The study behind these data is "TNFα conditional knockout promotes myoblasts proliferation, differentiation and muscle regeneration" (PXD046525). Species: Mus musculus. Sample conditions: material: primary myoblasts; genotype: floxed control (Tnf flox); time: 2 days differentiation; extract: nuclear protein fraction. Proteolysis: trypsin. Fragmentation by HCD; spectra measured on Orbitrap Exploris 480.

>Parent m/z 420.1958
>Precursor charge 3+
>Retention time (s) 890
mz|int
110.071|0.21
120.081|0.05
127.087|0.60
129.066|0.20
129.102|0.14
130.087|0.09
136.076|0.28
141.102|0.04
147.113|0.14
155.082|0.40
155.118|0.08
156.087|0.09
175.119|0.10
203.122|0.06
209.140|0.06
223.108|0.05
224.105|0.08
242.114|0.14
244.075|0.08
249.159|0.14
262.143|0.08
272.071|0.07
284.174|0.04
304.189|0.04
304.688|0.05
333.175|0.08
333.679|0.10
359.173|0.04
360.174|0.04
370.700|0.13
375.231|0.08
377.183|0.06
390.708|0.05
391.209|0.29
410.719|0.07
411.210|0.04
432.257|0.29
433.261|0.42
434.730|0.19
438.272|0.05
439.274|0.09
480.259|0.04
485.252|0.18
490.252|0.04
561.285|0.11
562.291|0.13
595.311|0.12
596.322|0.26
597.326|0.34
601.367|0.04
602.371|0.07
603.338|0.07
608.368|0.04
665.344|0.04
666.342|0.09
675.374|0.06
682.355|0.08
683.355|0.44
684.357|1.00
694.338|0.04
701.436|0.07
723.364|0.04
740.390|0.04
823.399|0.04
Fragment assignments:
147.113: y(1)
262.143: y(2)
375.231: y(3)
490.252: y(4)
603.338: y(5)
740.390: y(6)
370.700: y(6)++
434.730: y(8)++
485.252: y(9)++
377.183: y(10)+++
129.102: y(1)-H2O
130.087: y(1)-NH3
723.364: y(6)-NH3
272.071: b(2)-H2O
110.071: immonium H
Candidate sequences: {"EC(cam)TGAHIDIDK": 0.99}
PTMs: carbamidomethylation on C2
Explained intensity: 18%
Bonds covered: 9 of 10
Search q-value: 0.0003
Protein: Ankyrin repeat domain-containing protein 17 (Ankrd17, Q99NH0)
Location: 1749-1759
Organism: Mus musculus
Stretches of unproven order: G4-A5